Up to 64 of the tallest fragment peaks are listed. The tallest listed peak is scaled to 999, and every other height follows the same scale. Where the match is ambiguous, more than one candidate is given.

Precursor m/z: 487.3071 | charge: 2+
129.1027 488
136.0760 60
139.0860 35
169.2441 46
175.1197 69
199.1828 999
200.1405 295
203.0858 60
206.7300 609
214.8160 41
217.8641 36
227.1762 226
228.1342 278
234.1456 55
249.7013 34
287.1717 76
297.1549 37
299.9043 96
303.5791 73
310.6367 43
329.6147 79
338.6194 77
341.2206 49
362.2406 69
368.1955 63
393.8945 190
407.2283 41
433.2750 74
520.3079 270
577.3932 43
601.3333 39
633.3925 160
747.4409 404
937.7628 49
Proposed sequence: IINISAKSK
Reliability: 0.99
Modifications: none
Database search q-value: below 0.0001
From protein: DNA-directed RNA polymerase subunit Rpo7 (rpo7, Q8U439)
Protein positions: 146-154
Protein's organism: Pyrococcus furiosus
Residues whose order the peaks leave open: S8-K9
Identified fragments:
mz,ion
199.1828,a2
129.1027,y1-H2O
747.4409,y7
200.1405,int(AK)
228.1342,int(IN)
520.3079,y5
227.1762,b2
633.3925,y6
287.1717,int(SAK)
433.2750,y4
362.2406,y3
234.1456,y2
341.2206,b3

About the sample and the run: The sample was taken from Pyrococcus furiosus. Structure-function study of archaeal RNA polymerase and Spt4/5 in Pyrococcus furiosus. Affinity purification-mass spectrometry compared His-tagged RNA polymerase (rpoD-tagged strain) pulldowns with a His-tag-only control strain to identify interacting proteins, four replicates each. Sample conditions: material: His-tag affinity eluate from cell lysate; genotype: His-tagged rpoD (RNA polymerase subunit D); treatment: pulldown bait: His-tagged RNA polymerase; time: 12 hours growth; medium: half-strength SME with yeast extract, peptone, pyruvate; setting: 95 °C, anaerobic. The peptides come from proteins digested with trypsin. These spectra were measured on Q Exactive HF.